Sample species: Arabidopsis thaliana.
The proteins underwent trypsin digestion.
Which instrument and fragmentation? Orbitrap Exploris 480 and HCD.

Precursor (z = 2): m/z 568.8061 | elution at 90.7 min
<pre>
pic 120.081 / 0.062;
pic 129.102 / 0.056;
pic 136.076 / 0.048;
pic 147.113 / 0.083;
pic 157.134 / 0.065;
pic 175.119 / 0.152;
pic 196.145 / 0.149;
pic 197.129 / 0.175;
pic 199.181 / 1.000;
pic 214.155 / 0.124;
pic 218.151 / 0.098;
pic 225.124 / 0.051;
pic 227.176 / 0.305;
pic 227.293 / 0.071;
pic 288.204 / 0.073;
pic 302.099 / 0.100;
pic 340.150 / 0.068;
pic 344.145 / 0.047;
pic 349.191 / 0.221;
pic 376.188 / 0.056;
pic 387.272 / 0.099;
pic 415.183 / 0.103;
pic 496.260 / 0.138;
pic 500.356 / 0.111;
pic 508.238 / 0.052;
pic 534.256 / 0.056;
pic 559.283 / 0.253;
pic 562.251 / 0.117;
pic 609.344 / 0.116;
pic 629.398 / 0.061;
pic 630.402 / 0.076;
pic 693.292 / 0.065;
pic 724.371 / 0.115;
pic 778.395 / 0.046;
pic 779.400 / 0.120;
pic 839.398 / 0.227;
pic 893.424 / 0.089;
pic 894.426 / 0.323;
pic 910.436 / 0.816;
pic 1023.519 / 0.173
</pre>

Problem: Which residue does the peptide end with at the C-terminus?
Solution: K (lysine).

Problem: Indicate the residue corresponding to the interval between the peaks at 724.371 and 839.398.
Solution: The gap amounts to 115.027; the matching residue is aspartate (D) at residue mass 115.027.

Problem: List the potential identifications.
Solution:
#1 LLADDLFMAK, probability 99%

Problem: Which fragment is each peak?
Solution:
m/z 147.113: y1
m/z 218.151: y2
m/z 349.191: y3
m/z 496.260: y4
m/z 609.344: y5
m/z 724.371: y6
m/z 839.398: y7
m/z 910.436: y8
m/z 1023.519: y9
m/z 227.176: b2
m/z 129.102: y1-H2O
m/z 199.181: a2
m/z 302.099: int ADD
m/z 344.145: int DDL
m/z 376.188: int DLF
m/z 415.183: int LADD
m/z 120.081: imm F

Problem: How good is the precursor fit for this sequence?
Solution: Taking 568.8046 as the calculated m/z, the error equals +2.6 ppm.